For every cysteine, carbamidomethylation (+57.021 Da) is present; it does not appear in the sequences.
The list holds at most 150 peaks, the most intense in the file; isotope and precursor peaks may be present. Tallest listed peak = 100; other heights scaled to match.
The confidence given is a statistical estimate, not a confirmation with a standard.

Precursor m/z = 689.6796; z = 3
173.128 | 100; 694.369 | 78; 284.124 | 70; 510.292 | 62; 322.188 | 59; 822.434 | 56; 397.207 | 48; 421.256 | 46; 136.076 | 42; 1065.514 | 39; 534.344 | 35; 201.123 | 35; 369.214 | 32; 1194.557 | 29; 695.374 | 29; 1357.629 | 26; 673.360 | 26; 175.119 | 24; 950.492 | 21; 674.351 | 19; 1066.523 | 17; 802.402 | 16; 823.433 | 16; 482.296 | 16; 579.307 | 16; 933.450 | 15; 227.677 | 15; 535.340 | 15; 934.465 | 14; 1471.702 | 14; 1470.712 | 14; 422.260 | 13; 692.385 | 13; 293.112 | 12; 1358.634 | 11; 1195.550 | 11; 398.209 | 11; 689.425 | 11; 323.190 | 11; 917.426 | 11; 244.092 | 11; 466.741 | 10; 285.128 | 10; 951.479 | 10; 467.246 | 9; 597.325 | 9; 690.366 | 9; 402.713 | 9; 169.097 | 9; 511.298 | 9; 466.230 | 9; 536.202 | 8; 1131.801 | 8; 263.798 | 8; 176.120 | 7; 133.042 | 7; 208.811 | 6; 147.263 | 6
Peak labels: 133.04 -> C(cam) immonium; 136.08 -> Y immonium; 169.10 -> PA internal; 173.13 -> a2; 175.12 -> y1; 201.12 -> b2; 244.09 -> DQ internal; 284.12 -> PAD internal; 285.13 -> PAD internal iso1; 293.11 -> YE internal; 322.19 -> y2; 323.19 -> y2 iso1; 369.21 -> b4; 397.21 -> LPAD internal; 398.21 -> LPAD internal iso1; 421.26 -> y3; 422.26 -> y3 iso1; 466.23 -> b5-18; 510.29 -> PADIL internal; 511.30 -> PADIL internal iso1; 534.34 -> y4; 536.20 -> YEDQ internal; 579.31 -> b6-18; 597.33 -> b6; 673.36 -> PADILY internal; 694.37 -> y5; 695.37 -> y5 iso1; 822.43 -> y6; 823.43 -> y6 iso1; 933.45 -> y7-17; 950.49 -> y7; 1065.51 -> y8; 1066.52 -> y8 iso1; 1194.56 -> y9; 1357.63 -> y10; 1358.63 -> y10 iso1; 1470.71 -> y11
First choice: SLPADILYEDQQCLVFR
Confidence: very high
Other candidates: n/a
PTMs: only the fixed ones; Formula: C92H143N23O29S; Calculated monoisotopic mass: 2066.0143 Da; Error: +1.3 ppm; Share of listed intensity explained: 82%; Bonds covered: 13 of 16; Residues the ladder does not order: S1-L2, P3-A4, D5-I6

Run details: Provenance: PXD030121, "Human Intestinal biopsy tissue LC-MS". Sample species: Homo sapiens. Experimental condition: material: colon biopsy tissue; clinical group: severe ulcerative colitis; treatment: none (no infliximab history). Cleaved with trypsin. Instrument: Orbitrap Exploris 480, HCD.